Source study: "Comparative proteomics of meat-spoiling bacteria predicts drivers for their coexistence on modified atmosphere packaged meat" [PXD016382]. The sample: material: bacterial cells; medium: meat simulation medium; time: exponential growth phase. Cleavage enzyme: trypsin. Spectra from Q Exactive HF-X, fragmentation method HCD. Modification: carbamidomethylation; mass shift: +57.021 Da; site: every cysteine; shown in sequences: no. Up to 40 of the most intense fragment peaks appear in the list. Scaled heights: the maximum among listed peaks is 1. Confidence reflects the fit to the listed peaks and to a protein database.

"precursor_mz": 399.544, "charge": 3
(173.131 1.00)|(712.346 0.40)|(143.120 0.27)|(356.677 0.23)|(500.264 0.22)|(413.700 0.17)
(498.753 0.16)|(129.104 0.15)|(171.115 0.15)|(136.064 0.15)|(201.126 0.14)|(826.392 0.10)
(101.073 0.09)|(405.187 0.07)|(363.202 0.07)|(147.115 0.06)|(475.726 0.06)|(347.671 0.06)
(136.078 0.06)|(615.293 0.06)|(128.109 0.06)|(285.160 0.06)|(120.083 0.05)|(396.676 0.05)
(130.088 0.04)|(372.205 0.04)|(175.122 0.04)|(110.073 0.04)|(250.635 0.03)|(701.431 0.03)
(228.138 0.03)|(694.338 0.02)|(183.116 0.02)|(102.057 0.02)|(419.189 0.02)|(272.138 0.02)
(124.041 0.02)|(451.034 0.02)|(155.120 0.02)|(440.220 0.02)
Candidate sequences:
* TVGLNPDHSTR (confidence 0.99)
Modifications: none
Formula: C49H81N17O18
Calculated monoisotopic mass: 1195.5945 Da
Explained intensity: 77%
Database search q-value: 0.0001
Measured neutral mass: 1195.610 Da
Identified fragments: imm. H 110.073; int GL-CO 143.120; int GL 171.115; a2 173.131; y1 175.122; b2-H2O 183.116; b2 201.126; int LN 228.138; y4²⁺ 250.635; int GLN 285.160; y6-H2O²⁺ 347.671; y6²⁺ 356.677; y3 363.202; y7-NH3²⁺ 405.187; y7²⁺ 413.700; int LNPD 440.220; y9²⁺ 498.753; y4 500.264; y5 615.293; y6-H2O 694.338; y6 712.346; y7 826.392